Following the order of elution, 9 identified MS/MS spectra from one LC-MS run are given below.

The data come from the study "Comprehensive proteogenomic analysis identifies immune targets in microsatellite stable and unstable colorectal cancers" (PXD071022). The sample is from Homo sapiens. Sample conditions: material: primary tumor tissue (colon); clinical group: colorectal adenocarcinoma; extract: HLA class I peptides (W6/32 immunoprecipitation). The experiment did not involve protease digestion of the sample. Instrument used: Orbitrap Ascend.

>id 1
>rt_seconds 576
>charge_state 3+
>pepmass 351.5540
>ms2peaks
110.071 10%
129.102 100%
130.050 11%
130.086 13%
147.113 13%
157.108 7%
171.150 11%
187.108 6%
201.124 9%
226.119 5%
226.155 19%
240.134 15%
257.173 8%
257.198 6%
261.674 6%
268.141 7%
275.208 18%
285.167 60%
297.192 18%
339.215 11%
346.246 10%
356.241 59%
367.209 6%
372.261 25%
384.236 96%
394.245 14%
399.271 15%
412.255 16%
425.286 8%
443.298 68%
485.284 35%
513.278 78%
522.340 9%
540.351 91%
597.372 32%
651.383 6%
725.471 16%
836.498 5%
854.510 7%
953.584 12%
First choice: KSPSLPPKAK
Reliability: very likely
Molecular formula: C48H85N13O13
Error: +1.1 ppm
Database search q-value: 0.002
Fragment matches:
  129.10 y1-H2O
  540.35 y5
  443.30 y4
  297.19 internal PKA
  394.25 internal PPKA
  130.09 y1-NH3
  147.11 y1
  346.25 y3
  201.12 y2-NH3
  425.29 y4-H2O
Likely co-fragmented peptide: VVEKPQPKK, 3+, precursor 351.55. Ions: y2 275.21, y3 372.26, y5 597.37, y6 725.47, y7 854.51, y8 953.58

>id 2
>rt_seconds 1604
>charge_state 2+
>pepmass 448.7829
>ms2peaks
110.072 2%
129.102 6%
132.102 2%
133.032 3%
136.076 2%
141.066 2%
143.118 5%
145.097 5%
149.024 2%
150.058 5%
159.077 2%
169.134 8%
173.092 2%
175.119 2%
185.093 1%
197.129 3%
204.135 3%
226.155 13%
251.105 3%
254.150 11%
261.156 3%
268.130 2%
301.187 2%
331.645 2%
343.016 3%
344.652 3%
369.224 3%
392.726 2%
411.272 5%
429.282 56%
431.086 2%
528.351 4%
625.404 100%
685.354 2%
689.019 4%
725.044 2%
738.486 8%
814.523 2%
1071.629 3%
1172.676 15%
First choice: GTIPVPKGK
Reliability: near certain
Molecular formula: C41H73N11O11
Error: +2.4 ppm
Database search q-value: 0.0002
Fragment matches:
  625.40 y6
  429.28 y4
  226.16 internal PK
  254.15 b3-H2O
  738.49 y7
  169.13 internal PV-CO
  129.10 y1-H2O
  411.27 y4-H2O
  528.35 y5
  197.13 internal PV
  204.14 y2
  141.07 b2-H2O
  159.08 b2

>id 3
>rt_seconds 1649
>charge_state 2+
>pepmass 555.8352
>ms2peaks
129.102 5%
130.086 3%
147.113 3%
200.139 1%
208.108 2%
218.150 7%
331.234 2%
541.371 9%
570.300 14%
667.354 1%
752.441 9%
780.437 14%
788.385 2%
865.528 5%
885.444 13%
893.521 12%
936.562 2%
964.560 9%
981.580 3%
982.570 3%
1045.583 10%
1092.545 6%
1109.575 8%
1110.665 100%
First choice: VAQRDPIIAK
Reliability: near certain
Molecular formula: C49H87N15O14
Error: +0.1 ppm
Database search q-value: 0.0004
Fragment matches:
  1110.67 p
  780.44 b7
  570.30 b5
  893.52 b8
  964.56 b9
  752.44 a7
  541.37 y5
  218.15 y2
  129.10 y1-H2O
  865.53 a8
  147.11 y1
  130.09 y1-NH3
  331.23 y3
  936.56 a9
  200.14 y2-H2O
  667.35 b6

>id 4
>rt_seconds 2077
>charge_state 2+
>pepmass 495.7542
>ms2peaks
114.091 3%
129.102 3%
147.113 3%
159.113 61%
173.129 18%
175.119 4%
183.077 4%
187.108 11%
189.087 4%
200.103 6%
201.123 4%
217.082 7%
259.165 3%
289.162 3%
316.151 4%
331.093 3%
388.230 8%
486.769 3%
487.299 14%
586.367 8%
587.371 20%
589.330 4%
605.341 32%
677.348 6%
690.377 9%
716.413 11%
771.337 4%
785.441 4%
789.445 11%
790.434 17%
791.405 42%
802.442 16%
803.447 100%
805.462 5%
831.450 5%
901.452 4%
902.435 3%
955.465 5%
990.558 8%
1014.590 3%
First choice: AQGEPLGYR
Reliability: very likely
Molecular formula: C43H67N13O14
Error: +0.8 ppm
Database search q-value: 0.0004
Fragment matches:
  791.41 y7
  605.34 y5
  200.10 b2
  183.08 b2-NH3
  901.45 y8-H2O
  175.12 y1
  902.44 y8-NH3
Likely co-fragmented peptide: SVSEVVVNR, 2+, precursor 494.78. Ions: b2 187.11, y2 289.16, y3 388.23, y4 487.30, y5 586.37, y7 802.44

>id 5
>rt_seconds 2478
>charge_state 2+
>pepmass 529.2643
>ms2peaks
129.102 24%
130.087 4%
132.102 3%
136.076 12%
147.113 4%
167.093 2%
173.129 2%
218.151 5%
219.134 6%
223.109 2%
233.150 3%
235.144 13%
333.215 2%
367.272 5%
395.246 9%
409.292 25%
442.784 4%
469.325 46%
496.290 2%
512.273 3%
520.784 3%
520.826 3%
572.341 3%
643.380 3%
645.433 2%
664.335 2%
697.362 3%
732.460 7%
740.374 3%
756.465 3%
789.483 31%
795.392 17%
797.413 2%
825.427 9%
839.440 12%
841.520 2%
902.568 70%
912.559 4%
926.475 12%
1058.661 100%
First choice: YVYEGVEAK
Reliability: very likely
Molecular formula: C49H72N10O16
Error: +1.2 ppm
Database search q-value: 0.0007
Fragment matches:
  129.10 y1-H2O
  795.39 y7
  235.14 a2
  136.08 imm Y
  218.15 y2
  130.09 y1-NH3
  147.11 y1
Likely co-fragmented peptide: GVLGSSKVLAK, 2+, precursor 529.83. Ions: y6 645.43, y7 732.46, y8 789.48, b9 841.52, y9 902.57

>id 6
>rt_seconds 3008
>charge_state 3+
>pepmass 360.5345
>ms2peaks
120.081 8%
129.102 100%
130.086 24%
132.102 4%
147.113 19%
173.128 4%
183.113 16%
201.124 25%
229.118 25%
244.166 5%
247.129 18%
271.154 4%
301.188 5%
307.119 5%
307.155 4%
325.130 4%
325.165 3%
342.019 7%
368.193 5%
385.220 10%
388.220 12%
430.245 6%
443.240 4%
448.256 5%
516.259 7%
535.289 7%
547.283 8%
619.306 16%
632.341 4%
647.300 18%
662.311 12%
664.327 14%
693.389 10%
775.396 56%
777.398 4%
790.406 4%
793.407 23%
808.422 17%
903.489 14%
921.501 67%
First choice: KAFTPFSGPK
Reliability: near certain
Molecular formula: C52H78N12O13
Error: +0.5 ppm
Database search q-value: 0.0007
Fragment matches:
  129.10 y1-H2O
  130.09 y1-NH3
  147.11 y1
  183.11 b2-NH3
  388.22 y4
  120.08 imm F
  535.29 y5
  430.25 b4-H2O
  301.19 y3
  244.17 y2
  448.26 b4
  632.34 y6

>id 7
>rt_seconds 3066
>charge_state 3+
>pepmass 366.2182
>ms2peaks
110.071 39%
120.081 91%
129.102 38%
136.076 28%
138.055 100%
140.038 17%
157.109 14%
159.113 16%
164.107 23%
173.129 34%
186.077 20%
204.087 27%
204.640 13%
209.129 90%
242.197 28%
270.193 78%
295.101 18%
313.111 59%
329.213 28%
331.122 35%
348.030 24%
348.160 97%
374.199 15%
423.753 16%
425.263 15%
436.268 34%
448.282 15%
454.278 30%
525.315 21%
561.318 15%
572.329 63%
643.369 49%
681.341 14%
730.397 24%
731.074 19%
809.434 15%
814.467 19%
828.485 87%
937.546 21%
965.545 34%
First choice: RIPSAFRHL
Reliability: near certain
Molecular formula: C50H81N17O11
Error: +2.4 ppm
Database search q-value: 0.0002
Fragment matches:
  120.08 imm F
  828.49 b7
  270.19 b2
  572.33 y4
  643.37 y5
  110.07 imm H
  965.55 b8
  436.27 b4-H2O
  454.28 b4
  242.20 a2
  730.40 y6
  525.32 b5
  937.55 a8
  809.43 y7-H2O
  425.26 y3

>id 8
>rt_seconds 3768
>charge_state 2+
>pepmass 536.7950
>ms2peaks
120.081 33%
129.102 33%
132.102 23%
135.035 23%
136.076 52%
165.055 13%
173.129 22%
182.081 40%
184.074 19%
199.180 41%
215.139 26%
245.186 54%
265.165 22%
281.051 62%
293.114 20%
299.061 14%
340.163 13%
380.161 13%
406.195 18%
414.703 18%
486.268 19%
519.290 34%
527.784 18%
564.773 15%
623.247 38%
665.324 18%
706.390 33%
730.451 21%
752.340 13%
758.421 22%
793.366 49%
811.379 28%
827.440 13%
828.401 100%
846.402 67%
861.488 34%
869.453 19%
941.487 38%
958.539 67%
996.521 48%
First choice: NPMKAGTQLL
Reliability: near certain
Molecular formula: C46H81N13O14S
Error: +0.7 ppm
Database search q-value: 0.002
Fragment matches:
  828.40 b8
  958.54 y9
  245.19 y2
  941.49 b9
  861.49 y8
  811.38 b8-NH3
  132.10 y1
  730.45 y7
  527.78 p-H2O^2
  414.70 b8^2
  406.20 b8-NH3^2

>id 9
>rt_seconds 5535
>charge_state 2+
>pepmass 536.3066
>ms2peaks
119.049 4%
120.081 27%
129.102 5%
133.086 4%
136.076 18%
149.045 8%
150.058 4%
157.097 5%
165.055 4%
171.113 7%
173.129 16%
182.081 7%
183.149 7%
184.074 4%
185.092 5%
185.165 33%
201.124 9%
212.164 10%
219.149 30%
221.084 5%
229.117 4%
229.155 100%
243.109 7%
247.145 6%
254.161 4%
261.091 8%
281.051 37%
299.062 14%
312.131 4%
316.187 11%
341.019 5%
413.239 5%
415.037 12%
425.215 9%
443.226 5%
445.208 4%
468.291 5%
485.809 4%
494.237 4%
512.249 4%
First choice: TVNQSLLSPL
Reliability: very likely
Molecular formula: C47H82N12O16
Error: +1.4 ppm
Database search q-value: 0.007
Fragment matches:
  229.16 y2
  173.13 a2
  316.19 y3
  425.22 b4-H2O
  201.12 b2
  443.23 b4
  512.25 b5-H2O